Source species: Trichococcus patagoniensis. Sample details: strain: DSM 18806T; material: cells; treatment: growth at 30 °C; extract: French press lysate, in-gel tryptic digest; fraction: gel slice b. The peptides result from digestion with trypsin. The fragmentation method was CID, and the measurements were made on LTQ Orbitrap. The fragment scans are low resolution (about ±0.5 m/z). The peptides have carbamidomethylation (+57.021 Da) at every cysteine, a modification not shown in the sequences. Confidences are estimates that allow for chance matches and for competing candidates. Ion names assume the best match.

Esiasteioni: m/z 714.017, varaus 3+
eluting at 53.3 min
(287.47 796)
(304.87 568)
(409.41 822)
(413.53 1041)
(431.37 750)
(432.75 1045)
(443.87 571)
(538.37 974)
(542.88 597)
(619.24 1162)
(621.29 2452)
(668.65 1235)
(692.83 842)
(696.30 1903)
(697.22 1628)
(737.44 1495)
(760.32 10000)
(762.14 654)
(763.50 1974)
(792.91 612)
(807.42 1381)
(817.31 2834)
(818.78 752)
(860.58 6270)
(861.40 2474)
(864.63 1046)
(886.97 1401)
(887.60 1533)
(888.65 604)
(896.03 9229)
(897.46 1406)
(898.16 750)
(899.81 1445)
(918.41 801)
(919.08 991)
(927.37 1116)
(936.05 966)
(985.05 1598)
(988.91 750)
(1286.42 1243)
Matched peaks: 760.32 = y14++; 817.31 = y15++; 860.58 = y16++; 896.03 = y17++; 988.91 = y18++; 621.29 = b5; 886.97 = y17-H2O++
Plausible peptides:
1. YWASLGDLFVNDAFGTAHR: fairly high
Mods: none; Monoisotopic mass: 2139.0174 Da; Matched intensity: 47%; Protein: Phosphoglycerate kinase (pgk, A0A2T5IN96); Location: 138-156; Protein's organism: Trichococcus patagoniensis; Neutral mass: 2139.029 Da